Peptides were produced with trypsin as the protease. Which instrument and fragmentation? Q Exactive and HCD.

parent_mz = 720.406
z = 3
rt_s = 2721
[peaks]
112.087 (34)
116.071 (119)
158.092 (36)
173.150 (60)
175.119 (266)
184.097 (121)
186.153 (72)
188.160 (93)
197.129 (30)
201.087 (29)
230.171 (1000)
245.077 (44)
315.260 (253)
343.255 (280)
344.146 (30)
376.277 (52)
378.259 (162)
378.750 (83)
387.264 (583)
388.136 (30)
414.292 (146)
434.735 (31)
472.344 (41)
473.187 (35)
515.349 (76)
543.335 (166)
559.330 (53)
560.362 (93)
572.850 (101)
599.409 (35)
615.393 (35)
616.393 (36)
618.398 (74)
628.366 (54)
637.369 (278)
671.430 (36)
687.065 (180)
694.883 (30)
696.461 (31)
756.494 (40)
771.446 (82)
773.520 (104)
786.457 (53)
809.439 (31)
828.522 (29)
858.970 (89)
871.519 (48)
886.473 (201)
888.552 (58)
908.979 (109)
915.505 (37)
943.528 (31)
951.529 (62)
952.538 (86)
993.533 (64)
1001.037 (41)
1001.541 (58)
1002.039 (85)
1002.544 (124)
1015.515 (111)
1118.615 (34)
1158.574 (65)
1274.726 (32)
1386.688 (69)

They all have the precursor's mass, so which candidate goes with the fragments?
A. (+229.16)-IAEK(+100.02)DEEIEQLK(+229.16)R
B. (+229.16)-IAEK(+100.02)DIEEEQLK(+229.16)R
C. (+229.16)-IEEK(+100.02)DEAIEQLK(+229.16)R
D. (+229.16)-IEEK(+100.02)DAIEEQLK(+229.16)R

Select A ((+229.16)-IAEK(+100.02)DEEIEQLK(+229.16)R). The b and y ions that match come to 14 for A, 12 for B, 6 for C and 8 for D.

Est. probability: 0.90
Matched peaks:
| m/z | ion |
|---|---|
| 175.12 | y1 |
| 773.52 | y4 |
| 387.26 | y4++ |
| 572.85 | y7++ |
| 637.37 | y8++ |
| 694.88 | y9++ |
| 908.98 | y12++ |
| 343.26 | b1 |
| 414.29 | b2 |
| 543.34 | b3 |
| 771.45 | b4 |
| 886.47 | b5 |
| 1015.52 | b6 |
| 1386.69 | b9 |
| 158.09 | y1-NH3 |
| 756.49 | y4-NH3 |
| 378.75 | y4-NH3++ |
| 628.37 | y8-H2O++ |
| 434.74 | b5-H2O++ |
| 315.26 | a1 |
| 201.09 | int(AE) |
| 245.08 | int(DE) |
| 344.15 | int(K(+100.02)D) |
| 473.19 | int(EK(+100.02)D) |
| 599.41 | int(QLK(+229.16)) |
| 112.09 | R-NH3 immonium |
| 230.17 | intact tag |